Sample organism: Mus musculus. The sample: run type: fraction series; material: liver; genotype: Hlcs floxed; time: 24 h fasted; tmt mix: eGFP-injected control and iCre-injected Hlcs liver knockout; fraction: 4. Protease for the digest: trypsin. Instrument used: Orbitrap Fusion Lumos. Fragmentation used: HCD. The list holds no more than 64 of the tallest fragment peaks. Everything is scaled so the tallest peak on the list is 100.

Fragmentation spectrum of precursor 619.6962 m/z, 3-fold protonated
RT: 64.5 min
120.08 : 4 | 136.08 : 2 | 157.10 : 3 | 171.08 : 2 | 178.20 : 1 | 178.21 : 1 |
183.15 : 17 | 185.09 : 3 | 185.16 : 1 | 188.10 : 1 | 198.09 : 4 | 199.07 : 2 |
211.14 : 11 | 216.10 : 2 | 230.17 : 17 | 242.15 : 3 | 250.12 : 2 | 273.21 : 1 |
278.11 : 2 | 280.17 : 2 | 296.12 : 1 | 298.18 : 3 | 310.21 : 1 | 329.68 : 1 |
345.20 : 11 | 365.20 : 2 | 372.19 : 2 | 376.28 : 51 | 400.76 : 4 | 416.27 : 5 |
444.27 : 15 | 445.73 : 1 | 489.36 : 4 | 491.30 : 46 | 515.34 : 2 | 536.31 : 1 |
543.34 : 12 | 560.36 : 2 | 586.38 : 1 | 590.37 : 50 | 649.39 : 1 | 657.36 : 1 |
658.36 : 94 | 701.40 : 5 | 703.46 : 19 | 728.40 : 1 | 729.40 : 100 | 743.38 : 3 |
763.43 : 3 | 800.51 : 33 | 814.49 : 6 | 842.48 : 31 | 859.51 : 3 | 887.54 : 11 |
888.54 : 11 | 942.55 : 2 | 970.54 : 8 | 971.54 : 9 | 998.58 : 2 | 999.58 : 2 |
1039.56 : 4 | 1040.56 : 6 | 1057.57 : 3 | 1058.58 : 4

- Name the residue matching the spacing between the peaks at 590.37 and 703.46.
  Spacing 113.09 -> leucine or isoleucine (L/I), residue mass 113.08.

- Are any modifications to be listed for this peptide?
  Yes. The peptide carries the following: a TMT 6/10/11-plex tag on the N-terminus and a TMT 6/10/11-plex tag on K13.

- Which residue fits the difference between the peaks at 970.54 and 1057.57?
  Taking the difference yields 87.03, in agreement with serine (S), residue mass 87.03.

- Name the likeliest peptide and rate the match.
  [TMT6plex]-DVVDALQSPLVDK[TMT6plex] (very high)

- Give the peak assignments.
  int. SP-CO at 157.10 | int. PL-CO at 183.15 | int. SP at 185.09 | int. QS-CO at 188.10 | int. QS-H2O at 198.09 | int. PL at 211.14 | int. QS at 216.10 | cleaved tag at 230.17 | int. LQ at 242.15 | int. SPL-H2O at 280.17 | int. SPL at 298.18 | int. PLV at 310.21 | b1 at 345.20 | y1 at 376.28 | y5++ at 400.76 | a2 at 416.27 | b2 at 444.27 | y2 at 491.30 | a3 at 515.34 | b3 at 543.34 | y3 at 590.37 | b4 at 658.36 | a5 at 701.40 | y4 at 703.46 | b5 at 729.40 | y5 at 800.51 | a6 at 814.49 | b6 at 842.48 | y6 at 887.54 | y6 13C at 888.54 | a7 at 942.55 | b7 at 970.54 | b7 13C at 971.54 | y7-NH3 at 998.58 | y7-NH3 13C at 999.58 | b8-H2O at 1039.56 | b8 at 1057.57 | b8 13C at 1058.58